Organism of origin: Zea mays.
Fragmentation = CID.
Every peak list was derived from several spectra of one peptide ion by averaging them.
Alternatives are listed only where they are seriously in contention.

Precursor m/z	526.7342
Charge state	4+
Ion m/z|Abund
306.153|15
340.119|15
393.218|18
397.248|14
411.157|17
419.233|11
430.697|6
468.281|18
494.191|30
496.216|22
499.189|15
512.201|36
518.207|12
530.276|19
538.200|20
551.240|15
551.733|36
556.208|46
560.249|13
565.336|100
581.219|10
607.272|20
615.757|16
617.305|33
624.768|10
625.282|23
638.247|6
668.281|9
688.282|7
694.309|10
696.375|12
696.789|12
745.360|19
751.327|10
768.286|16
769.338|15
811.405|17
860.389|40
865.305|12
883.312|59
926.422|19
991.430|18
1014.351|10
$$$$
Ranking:
1. SDHATLSGSEQMDQSHFAR [confident]
Modifications: none
Molecular formula: C85H130N28O33S
Backbone bonds with an ion: 14 of 18
Order not fixed by the main ion series: S1-H3, F17-R19
Annotated peaks: y3 at 393.218 | y4 at 530.276 | y5 at 617.305 | y6 at 745.360 | y7 at 860.389 | y7++ at 430.697 | y8 at 991.430 | y8++ at 496.216 | y9++ at 560.249 | y10++ at 624.768 | y11++ at 668.281 | y12++ at 696.789 | b3 at 340.119 | b4 at 411.157 | b5 at 512.201 | b6 at 625.282 | b8 at 769.338 | y9-H2O++ at 551.240 | y9-NH3++ at 551.733 | y10-H2O++ at 615.757 | y12-NH3++ at 688.282 | b5-H2O at 494.191 | b6-H2O at 607.272 | b7-H2O at 694.309 | b8-H2O at 751.327